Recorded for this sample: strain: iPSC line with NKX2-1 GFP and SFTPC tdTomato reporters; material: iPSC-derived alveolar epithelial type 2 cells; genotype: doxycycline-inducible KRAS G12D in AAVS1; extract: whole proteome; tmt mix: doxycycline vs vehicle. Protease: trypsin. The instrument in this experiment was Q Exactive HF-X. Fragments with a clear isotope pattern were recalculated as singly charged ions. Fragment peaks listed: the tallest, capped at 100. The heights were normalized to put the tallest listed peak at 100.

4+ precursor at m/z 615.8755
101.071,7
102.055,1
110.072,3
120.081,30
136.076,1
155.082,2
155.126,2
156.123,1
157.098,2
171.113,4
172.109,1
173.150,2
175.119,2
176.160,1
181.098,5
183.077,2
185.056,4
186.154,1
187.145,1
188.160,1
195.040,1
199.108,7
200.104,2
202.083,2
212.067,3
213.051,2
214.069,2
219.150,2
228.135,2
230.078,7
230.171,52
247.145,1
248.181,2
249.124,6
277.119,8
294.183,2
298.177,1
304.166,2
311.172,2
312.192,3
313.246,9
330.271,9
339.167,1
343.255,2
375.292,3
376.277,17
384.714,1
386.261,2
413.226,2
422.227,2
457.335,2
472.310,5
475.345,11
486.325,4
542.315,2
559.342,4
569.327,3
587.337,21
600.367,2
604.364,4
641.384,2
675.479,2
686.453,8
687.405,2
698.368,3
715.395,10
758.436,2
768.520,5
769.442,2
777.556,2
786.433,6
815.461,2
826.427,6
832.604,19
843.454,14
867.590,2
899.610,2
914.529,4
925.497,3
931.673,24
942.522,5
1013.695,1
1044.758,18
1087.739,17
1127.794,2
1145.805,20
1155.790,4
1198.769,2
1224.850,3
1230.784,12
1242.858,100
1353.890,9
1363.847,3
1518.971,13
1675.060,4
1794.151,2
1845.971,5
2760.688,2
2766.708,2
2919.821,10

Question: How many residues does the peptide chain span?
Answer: 16 residues long.

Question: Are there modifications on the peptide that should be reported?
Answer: Yep: a TMT 6/10/11-plex tag on K3, a TMT 6/10/11-plex tag on K14 and a TMT 6/10/11-plex tag on K16.

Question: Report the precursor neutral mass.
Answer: 2459.473 Da; that is (m/z − 1.00728) times 4.

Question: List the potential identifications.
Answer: DNK(+229.16)QAGVFEPTIVK(+229.16)VK(+229.16) [confident, 99%]

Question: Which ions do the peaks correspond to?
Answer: [(1242.858, "y7"), (230.171, "whole tag"), (120.081, "imm. F"), (931.673, "y4"), (587.337, "b3"), (1145.805, "y6"), (832.604, "y3"), (1044.758, "y5"), (376.277, "y1"), (843.454, "b6"), (1518.971, "y9"), (475.345, "y2"), (715.395, "b4"), (1353.890, "y8-H2O"), (277.119, "int(FE)"), (686.453, "y8²⁺"), (101.071, "imm. Q"), (199.108, "int(PT)"), (230.078, "b2"), (786.433, "b5"), (249.124, "int(FE-CO)"), (826.427, "b6-NH3"), (942.522, "b7"), (768.520, "int(PTIVK(+229.16))"), (472.310, "int(NK(+229.16))"), (181.098, "int(PT-H2O)"), (914.529, "a7"), (486.325, "int(K(+229.16)Q)"), (1675.060, "y11"), (559.342, "a3"), (171.113, "int(PT-CO)"), (312.192, "int(PTI)"), (925.497, "b7-NH3"), (1224.850, "y7-H2O"), (569.327, "b3-H2O"), (212.067, "b2-H2O"), (698.368, "b4-NH3"), (304.166, "int(GVF)"), (867.590, "int(PTIVK(+229.16)V)"), (457.335, "y2-H2O"), (228.135, "int(AGV)"), (200.104, "int(QA)"), (219.150, "int(VF-CO)"), (294.183, "int(PTI-H2O)"), (157.098, "int(GV)"), (413.226, "b6-H2O²⁺"), (600.367, "int(NK(+229.16)Q)"), (1127.794, "y6-H2O"), (687.405, "a4"), (202.083, "a2"), (213.051, "b2-NH3"), (758.436, "a5"), (815.461, "a6"), (422.227, "b6²⁺"), (247.145, "int(VF)"), (102.055, "imm. E"), (172.109, "int(QA-CO)"), (384.714, "b5-H2O²⁺")]

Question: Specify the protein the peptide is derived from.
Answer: T-complex protein 1 subunit alpha (TCP1, P17987), residues 497 to 512.

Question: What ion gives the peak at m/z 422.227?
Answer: That's b6²⁺ at m/z 422.227, in other words the first 6 residues (DNKQAG), charge 2+.

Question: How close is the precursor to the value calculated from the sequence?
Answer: Compared with the calculated m/z (615.8753), the error amounts to +0.4 ppm.

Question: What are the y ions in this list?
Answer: y1, y2, y3, y4, y5, y6, y7, y8, y9 and y11.